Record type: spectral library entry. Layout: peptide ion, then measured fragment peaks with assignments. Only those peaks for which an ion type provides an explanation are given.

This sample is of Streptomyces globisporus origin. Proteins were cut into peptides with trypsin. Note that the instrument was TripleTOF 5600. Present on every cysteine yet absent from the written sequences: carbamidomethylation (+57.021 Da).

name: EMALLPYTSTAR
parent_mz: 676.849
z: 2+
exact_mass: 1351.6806
ms2:
  - [86.096, 11, "imm L/I"]
  - [157.134, 3, "int AL-CO"]
  - [185.127, 2, "int AL"]
  - [233.098, 5, "a2+"]
  - [243.076, 3, "b2-H2O+"]
  - [261.091, 10, "b2+"]
  - [314.121, 10, "b3-H2O+"]
  - [332.133, 13, "b3+"]
  - [362.173, 2, "int PYT"]
  - [417.216, 4, "y4-NH3+"]
  - [427.197, 7, "b4-H2O+"]
  - [445.210, 5, "b4+"]
  - [535.281, 3, "y5+"]
  - [558.297, 3, "b5+"]
  - [698.356, 2, "y6+"]
  - [795.409, 100, "y7+"]
  - [908.472, 21, "y8+"]
  - [1021.549, 7, "y9+"]
  - [1092.595, 10, "y10+"]
How sure: confident, 99%